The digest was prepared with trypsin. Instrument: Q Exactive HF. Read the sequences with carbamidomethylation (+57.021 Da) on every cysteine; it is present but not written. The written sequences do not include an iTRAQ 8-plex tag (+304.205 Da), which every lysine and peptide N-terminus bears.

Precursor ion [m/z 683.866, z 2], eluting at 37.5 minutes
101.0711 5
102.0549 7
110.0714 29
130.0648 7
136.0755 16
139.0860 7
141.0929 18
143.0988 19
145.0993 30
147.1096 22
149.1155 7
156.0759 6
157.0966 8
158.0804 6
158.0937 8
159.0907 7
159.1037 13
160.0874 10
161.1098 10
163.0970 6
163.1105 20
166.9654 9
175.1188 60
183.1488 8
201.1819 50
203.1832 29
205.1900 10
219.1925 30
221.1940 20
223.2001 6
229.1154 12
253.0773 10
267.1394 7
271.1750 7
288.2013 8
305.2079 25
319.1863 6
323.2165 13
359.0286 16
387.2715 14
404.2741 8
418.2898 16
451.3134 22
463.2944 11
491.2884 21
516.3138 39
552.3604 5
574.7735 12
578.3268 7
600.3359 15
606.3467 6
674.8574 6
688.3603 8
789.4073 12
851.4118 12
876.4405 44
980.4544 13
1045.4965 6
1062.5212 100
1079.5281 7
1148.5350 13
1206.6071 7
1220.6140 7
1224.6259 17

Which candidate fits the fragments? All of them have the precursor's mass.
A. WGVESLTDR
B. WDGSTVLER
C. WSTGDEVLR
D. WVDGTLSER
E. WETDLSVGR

C; WSTGDEVLR. Count the b and y ions that match: 3 for A, 5 for B, 12 for C, 3 for D and 3 for E.

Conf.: near certain
Ion assignments:
175.1188: y1
288.2013: y2
387.2715: y3
516.3138: y4
688.3603: y6
789.4073: y7
876.4405: y8
491.2884: b1
578.3268: b2
851.4118: b5
980.4544: b6
1079.5281: b7
158.0937: y1-NH3
271.1750: y2-NH3
463.2944: a1
674.8574: precursor-H2O^2+
102.0549: immonium E
159.0907: immonium W